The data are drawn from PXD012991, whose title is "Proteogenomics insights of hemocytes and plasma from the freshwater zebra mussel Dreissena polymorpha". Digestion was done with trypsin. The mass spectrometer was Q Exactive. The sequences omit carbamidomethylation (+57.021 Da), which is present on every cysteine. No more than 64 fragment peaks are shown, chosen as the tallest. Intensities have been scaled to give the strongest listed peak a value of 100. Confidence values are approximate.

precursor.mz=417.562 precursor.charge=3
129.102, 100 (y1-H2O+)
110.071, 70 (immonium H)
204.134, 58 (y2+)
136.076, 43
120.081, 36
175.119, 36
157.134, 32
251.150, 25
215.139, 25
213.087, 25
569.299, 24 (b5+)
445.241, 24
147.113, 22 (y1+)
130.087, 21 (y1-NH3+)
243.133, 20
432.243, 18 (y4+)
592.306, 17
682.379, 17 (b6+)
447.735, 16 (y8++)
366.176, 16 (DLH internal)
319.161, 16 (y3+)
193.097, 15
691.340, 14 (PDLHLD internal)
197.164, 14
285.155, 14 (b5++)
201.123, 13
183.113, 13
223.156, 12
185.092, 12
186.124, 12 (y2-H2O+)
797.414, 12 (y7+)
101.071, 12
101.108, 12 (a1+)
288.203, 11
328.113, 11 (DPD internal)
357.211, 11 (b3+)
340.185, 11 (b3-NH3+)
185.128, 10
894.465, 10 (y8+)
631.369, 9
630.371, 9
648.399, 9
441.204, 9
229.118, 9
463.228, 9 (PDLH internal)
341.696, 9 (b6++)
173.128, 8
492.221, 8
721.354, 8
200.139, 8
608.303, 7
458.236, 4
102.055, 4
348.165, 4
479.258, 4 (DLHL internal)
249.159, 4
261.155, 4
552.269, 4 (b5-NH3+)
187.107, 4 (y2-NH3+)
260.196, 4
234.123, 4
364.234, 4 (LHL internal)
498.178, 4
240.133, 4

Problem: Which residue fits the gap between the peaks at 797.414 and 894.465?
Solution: Delta = 97.051; match: proline (P) (residue mass 97.053).

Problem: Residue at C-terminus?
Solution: Lysine, symbol K.

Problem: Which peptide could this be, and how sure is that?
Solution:
  KLDPDLHLDGK (prob. 99%)

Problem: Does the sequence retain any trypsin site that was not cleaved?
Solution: Yes, 1: after K1.

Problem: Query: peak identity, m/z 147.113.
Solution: Peak at m/z 147.113, assigned y1+: the last residue (K), charge 1+.

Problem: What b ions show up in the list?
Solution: b3, b5 and b6.

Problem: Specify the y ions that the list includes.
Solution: y1, y2, y3, y4, y7 and y8.